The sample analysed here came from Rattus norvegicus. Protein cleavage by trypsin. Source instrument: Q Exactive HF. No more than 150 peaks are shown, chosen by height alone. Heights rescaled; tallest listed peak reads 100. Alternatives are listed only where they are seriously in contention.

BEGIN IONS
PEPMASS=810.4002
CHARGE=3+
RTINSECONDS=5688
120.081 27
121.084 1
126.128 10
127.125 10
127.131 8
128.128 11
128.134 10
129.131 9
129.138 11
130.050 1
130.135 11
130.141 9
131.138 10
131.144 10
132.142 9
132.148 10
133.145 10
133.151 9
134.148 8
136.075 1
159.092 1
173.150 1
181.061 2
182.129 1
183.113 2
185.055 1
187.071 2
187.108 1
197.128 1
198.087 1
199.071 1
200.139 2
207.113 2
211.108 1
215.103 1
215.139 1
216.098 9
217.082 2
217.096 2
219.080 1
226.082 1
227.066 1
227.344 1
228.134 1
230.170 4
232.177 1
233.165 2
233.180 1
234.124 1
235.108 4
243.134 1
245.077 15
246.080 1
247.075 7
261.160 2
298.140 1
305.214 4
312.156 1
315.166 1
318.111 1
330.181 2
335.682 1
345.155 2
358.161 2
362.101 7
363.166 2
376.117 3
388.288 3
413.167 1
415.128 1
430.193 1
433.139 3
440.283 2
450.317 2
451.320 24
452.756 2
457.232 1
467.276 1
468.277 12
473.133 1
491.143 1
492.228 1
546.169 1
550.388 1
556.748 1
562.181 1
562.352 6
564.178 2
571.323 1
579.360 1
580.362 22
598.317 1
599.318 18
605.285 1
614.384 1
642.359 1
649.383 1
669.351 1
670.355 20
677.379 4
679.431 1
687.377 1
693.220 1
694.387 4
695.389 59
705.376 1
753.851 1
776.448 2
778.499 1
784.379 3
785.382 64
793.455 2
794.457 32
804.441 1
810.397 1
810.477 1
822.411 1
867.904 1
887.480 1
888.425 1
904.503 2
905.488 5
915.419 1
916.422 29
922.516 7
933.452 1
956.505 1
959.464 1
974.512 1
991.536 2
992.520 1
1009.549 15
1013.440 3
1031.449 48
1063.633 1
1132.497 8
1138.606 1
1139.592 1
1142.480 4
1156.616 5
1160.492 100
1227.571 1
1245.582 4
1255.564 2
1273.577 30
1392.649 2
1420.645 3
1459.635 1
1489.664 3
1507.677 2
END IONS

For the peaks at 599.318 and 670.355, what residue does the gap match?
Gap of 71.037 observed, consistent with residue mass 71.037 for alanine (A).

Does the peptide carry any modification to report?
Yes, specifically a TMTpro tag on the N-terminus, deamidation on N6 and a TMTpro tag on K15.

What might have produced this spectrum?
(tmtpro)-YMADMN(deam)ELFSQVDEK(tmtpro)
Match probability: 99%

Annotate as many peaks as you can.
120.081 Imm-F | 121.084 Imm-F M+1 | 126.128 tag reporter | 127.125 tag reporter | 127.131 tag reporter | 128.128 tag reporter | 128.134 tag reporter | 129.131 tag reporter | 129.138 tag reporter | 130.135 tag reporter | 130.141 tag reporter | 131.138 tag reporter | 131.144 tag reporter | 132.142 tag reporter | 132.148 tag reporter | 133.145 tag reporter | 133.151 tag reporter | 134.148 tag reporter | 136.075 Imm-Y | 187.071 int AD | 187.108 int VD-28 | 198.087 int SQ-18 | 200.139 int QV-28 | 207.113 int FS-28 | 215.103 int VD | 215.139 int EL-28 | 216.098 int SQ | 217.082 int N(deam)E-28 | 217.096 int FS-18 | 219.080 int DM-28 | 227.066 int N(deam)E-18 | 228.134 int QV | 233.165 int LF-28 | 235.108 int FS | 243.134 int EL | 245.077 int N(deam)E | 246.080 int N(deam)E M+1 | 247.075 int DM | 261.160 int LF | 305.214 intact tag | 315.166 int SQV | 318.111 int MAD | 345.155 int FSQ-18 | 358.161 int N(deam)EL | 362.101 int DMN(deam) | 363.166 int FSQ | 376.117 int MN(deam)E | 430.193 int SQVD | 433.139 int ADMN(deam) | 440.283 a1 | 451.320 y1 | 452.756 y5-18^2+ | 468.277 b1 | 491.143 int DMN(deam)E | 562.352 y2-18 | 571.323 a2 | 580.362 y2 | 599.318 b2 | 642.359 a3 | 670.355 b3 | 677.379 y3-18 | 695.389 y3 | 776.448 y4-18 | 785.382 b4 | 794.457 y4 | 810.397 parent^3+ | 888.425 a5 | 904.503 y5-18 | 905.488 y5-17 | 916.422 b5 | 922.516 y5 | 991.536 y6-18 | 992.520 y6-17 | 1009.549 y6 | 1013.440 b6-18 | 1031.449 b6 | 1132.497 a7 | 1138.606 y7-18 | 1139.592 y7-17 | 1142.480 b7-18 | 1156.616 y7 | 1160.492 b7 | 1245.582 a8 | 1255.564 b8-18 | 1273.577 b8 | 1392.649 a9 | 1420.645 b9 | 1489.664 b10-18 | 1507.677 b10

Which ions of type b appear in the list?
b1, b2, b3, b4, b5, b6, b7, b8, b9 and b10.

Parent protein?
E3 ubiquitin-protein ligase CHIP (Stub1, A6HD62), residues 208 to 222.

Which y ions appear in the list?
y1, y2, y3, y4, y5, y6 and y7.

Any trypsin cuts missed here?
Missed sites: 0.